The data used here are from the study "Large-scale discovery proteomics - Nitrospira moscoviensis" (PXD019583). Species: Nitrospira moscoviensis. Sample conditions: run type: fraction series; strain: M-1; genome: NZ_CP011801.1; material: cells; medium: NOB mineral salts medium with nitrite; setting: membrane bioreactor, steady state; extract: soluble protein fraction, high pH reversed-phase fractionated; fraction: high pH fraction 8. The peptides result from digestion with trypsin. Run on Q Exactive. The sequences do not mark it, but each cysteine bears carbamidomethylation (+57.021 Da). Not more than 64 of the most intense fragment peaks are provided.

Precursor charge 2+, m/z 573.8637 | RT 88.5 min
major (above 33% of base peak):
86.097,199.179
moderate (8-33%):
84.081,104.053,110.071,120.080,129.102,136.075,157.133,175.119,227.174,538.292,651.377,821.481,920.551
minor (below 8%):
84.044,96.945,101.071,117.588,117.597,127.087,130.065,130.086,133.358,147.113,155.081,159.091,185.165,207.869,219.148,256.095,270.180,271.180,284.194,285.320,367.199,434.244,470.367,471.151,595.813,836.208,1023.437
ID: LLVGLISYLR
Est. probability: 99%
Molecular formula: C55H95N13O13 | Calculated mass: 1145.7172 Da | Mass error: -3.8 ppm | Intensity explained: 63% | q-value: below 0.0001 | Protein: Putative Phosphatidylinositol alpha-mannosyltransferase (NITMOv2_3525, A0A0K2GH39) | Residues: 189-198 | Neutral mass: 1145.713 Da | Residues the ladder does not order: G4-L5, S7-L9
Assignments: {"86.097": "imm L/I", "136.075": "imm Y", "175.119": "y1", "199.179": "a2", "227.174": "b2", "270.180": "int LVG", "284.194": "int GLI", "538.292": "y4", "651.377": "y5", "821.481": "y7", "920.551": "y8"}